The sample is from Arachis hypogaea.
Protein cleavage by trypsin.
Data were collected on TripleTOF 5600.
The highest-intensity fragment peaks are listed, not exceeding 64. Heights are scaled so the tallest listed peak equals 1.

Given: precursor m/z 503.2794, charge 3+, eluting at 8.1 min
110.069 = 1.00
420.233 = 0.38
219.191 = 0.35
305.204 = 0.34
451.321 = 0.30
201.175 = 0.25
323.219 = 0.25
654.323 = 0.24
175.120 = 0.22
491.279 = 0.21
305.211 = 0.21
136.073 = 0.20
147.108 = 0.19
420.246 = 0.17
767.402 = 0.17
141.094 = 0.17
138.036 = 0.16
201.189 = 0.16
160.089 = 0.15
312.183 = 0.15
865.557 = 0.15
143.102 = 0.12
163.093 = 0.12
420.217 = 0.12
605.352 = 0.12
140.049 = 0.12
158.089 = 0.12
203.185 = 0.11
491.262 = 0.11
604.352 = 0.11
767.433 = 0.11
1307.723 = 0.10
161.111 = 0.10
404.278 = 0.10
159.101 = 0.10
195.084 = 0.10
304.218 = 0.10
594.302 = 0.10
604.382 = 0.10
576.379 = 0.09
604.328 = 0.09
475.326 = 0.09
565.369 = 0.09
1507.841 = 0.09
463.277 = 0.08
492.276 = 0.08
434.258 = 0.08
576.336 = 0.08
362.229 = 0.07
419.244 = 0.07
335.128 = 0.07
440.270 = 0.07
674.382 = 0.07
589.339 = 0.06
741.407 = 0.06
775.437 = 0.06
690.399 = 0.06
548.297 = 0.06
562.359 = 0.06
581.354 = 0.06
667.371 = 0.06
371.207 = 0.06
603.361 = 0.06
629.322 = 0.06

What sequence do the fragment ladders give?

The neutral mass calculated from the precursor m/z 503.2794 and charge 3+ is 1506.816 Da.

y ladder, starting at 19.018 for water plus a proton, read from the C-terminus:
y1 175.120: +156.102 = R
y2 312.183: +137.063 = H
y 654.323: +342.140 = an unread stretch
y 767.402: +113.079 = L/I
Interval from the last y ion to the full peptide (MH+): 740.42 = an unread stretch

Series: b; read from: N-terminus; start: a proton (1.007):
b1 420.246: +419.239 = D with the terminal +304.21
b2 491.279: +71.033 = A
b3 604.352: +113.073 = L/I
b4 741.407: +137.055 = H

Reading, N- to C-terminus: [iTRAQ8plex]-DALHL{342.140}HR (unresolved stretches are given as masses). L = Leu or Ile.

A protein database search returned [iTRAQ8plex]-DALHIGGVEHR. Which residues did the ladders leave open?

The gap of 342.140 is GGVE, calculated 342.154.
The peptide's calculated mass is 1506.821 Da.

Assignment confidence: confident, 99%
Fragment ions:
110.069,imm. H
175.120,y1
305.211,cleaved tag
312.183,y2
371.207,b4^2+
420.246,b1
463.277,a2
491.279,b2
604.352,b3
654.323,y6
667.371,b10^2+
741.407,b4
767.402,y7